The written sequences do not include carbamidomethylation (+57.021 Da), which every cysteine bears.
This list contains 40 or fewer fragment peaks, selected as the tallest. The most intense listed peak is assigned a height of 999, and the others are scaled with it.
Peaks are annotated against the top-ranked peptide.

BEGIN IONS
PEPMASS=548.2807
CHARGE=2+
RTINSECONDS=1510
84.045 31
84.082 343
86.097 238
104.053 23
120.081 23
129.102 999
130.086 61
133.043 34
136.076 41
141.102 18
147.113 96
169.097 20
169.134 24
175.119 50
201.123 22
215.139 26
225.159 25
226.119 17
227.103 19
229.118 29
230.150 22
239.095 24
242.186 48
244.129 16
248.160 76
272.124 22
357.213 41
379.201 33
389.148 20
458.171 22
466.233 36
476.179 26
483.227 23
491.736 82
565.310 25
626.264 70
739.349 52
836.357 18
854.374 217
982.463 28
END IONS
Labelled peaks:
147.113 y1 +K
248.160 y2 +T
379.201 y3 +M
466.233 y4 +S
626.264 y5 +C
739.349 y6 +I
854.374 y7 +D
982.463 y8 +K
491.736 y8++
242.186 b2 +LK
357.213 b3 +D
129.102 y1-H2O
130.086 y1-NH3
230.150 y2-H2O
836.357 y7-H2O
483.227 y8-NH3++
225.159 b2-NH3
389.148 internal-DIC
476.179 internal-DICS
84.082 immonium K-NH3
86.097 immonium L/I
104.053 immonium M
133.043 immonium C(cam)
Peptide call: LKDICSMTK
Confidence in the match: 99%
Close rivals: none close
Mods: only the fixed ones | Elemental formula: C45H82N12O15S2 | Calculated monoisotopic mass: 1094.5464 Da | Precursor error: +0.4 ppm | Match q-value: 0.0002 | Taxon: Mus musculus | Observed mass: 1094.547 Da

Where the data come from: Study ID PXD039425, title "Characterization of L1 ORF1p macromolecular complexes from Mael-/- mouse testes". Taxon: Mus musculus. Sample details: strain: C57BL/6; material: testis extract; genotype: Mael knockout; time: 3 months of age; treatment: anti-ORF1p immunoprecipitation; rnase treatment: RNase A, T1 and I. Digestion enzyme: trypsin. Data were collected with HCD fragmentation on Q Exactive.